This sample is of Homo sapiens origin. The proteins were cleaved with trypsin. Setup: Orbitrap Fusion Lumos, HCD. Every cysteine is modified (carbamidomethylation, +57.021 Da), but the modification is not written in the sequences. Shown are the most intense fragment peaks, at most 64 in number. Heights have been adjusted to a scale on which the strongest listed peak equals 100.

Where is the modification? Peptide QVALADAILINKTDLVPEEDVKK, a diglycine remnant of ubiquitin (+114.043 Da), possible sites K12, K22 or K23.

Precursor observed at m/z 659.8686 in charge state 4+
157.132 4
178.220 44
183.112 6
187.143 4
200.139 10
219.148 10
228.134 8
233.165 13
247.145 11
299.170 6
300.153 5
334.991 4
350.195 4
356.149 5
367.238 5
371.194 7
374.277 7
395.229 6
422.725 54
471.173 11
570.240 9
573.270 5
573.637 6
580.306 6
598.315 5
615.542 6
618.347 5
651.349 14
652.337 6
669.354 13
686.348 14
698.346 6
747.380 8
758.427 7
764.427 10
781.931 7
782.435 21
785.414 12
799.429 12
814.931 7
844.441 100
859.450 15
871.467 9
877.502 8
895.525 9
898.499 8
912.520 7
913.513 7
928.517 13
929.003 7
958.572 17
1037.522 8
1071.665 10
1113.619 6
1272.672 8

Assigned site K12: QVALADAILINK(+114.04)TDLVPEEDVKK. ion(s): y(7)++ at 422.725, y(7) at 844.441 and y(11) at 1272.672 | fits: K12 | does not fit: K22. Take y(7)++ at 422.725, y(7) at 844.441 and y(11) at 1272.672: this evidence fits K12 and not K23.

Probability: 0.99
Fragment annotation: 200.139 [a(2)] | 228.134 [b(2)] | 299.170 [b(3)] | 300.153 [int. LAD] | 371.194 [int. ALAD] | 374.277 [y(3)] | 395.229 [b(4)-NH3] | 422.725 [y(7)++] | 471.173 [int. PEED] | 570.240 [int. PEEDV] | 580.306 [b(6)-H2O] | 598.315 [b(6)] | 618.347 [y(5)] | 651.349 [b(7)-H2O] | 652.337 [b(7)-NH3] | 669.354 [b(7)] | 747.380 [y(6)] | 764.427 [b(8)-H2O] | 781.931 [b(14)-H2O++] | 782.435 [b(8)] | 814.931 [y(13)++] | 844.441 [y(7)] | 871.467 [y(14)++] | 877.502 [b(9)-H2O] | 895.525 [b(9)] | 1272.672 [y(11)]